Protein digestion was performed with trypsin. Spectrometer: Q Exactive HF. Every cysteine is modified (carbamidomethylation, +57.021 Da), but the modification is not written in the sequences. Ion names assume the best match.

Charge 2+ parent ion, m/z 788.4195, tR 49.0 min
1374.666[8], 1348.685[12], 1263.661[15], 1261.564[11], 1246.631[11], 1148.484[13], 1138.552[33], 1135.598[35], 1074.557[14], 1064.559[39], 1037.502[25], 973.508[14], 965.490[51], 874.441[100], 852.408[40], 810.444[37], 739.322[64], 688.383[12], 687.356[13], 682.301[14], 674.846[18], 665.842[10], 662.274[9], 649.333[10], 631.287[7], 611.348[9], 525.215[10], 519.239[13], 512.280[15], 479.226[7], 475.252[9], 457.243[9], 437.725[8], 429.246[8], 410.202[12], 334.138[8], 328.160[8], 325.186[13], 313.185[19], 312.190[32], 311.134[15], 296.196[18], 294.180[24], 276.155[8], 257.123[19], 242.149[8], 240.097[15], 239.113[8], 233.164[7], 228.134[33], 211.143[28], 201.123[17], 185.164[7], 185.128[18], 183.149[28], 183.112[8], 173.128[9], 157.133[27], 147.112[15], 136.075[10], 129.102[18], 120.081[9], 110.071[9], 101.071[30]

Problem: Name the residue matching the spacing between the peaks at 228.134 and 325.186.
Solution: Difference 97.052, in line with proline (P) (residue mass 97.053).

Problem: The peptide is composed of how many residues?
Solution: Peptide length = 14 residues.

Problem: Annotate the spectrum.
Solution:
147.112 → y1 +K
479.226 → y4 +NM(+15.99)A
649.333 → y6 +GL
874.441 → y8 +PQ
437.725 → y8++
1037.502 → y9 +Y
1138.552 → y10 +T
1348.685 → y12 +PL
674.846 → y12++
228.134 → b2 +LN
325.186 → b3 +P
129.102 → y1-H2O
201.123 → y2-NH3
810.444 → y8-CH4SO
973.508 → y9-CH4SO
1074.557 → y10-CH4SO
665.842 → y12-H2O++
294.180 → int(PLT-H2O)
312.190 → int(PLT)
475.252 → int(PLTY)
101.071 → Imm-Q
136.075 → Imm-Y

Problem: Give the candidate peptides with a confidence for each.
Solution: LNPLTYPQGLNM(+15.99)AK (0.90)

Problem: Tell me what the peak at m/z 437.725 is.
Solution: The peak at m/z 437.725 is the ion y8++, which here means the last 8 residues (PQGLNMAK), charge 2+.

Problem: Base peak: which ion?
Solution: The peak at m/z 874.441 is y8: the last 8 residues (PQGLNMAK), charge 1+.

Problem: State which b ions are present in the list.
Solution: b2 and b3.